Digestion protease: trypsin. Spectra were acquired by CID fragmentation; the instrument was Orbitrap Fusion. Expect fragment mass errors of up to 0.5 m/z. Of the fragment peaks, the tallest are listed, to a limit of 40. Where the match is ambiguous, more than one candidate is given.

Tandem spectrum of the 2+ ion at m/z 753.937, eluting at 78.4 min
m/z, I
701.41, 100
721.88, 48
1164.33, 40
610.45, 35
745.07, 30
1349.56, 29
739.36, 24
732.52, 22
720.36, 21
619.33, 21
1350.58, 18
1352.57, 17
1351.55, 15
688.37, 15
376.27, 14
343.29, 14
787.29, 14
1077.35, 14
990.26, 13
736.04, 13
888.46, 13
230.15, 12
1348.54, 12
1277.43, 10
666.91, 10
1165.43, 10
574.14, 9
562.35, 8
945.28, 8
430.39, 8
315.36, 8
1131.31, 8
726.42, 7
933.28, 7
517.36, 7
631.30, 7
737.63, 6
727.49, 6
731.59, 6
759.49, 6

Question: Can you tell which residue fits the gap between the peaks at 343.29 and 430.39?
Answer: Difference 87.10, in line with serine (S) (residue mass 87.03).

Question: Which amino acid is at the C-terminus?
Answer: Lysine (K).

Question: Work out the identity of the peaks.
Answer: {"a1": 315.36, "b1": 343.29, "y1": 376.27, "b2": 430.39, "b3": 517.36, "y2": 562.35, "b4": 574.14, "y3": 619.33, "b5": 631.30, "b6": 688.37, "y4": 720.36, "precursor-H2O²⁺": 745.07, "a7": 759.49, "b7": 787.29, "b8": 888.46, "y7": 933.28, "b9": 945.28, "y8": 990.26, "y9": 1077.35, "b10": 1131.31, "y10": 1164.33, "y10 iso1": 1165.43}

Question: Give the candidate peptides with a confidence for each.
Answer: (tmt)-ISSGGGVTGWK(tmt), 99%

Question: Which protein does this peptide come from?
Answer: Ras-related protein Rab-10 (RAB10, P61026), residues 186 to 196.

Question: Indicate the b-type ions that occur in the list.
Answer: b1, b2, b3, b4, b5, b6, b7, b8, b9 and b10.

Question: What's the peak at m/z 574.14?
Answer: m/z 574.14: b4, the first 4 residues (ISSG), charge 1+.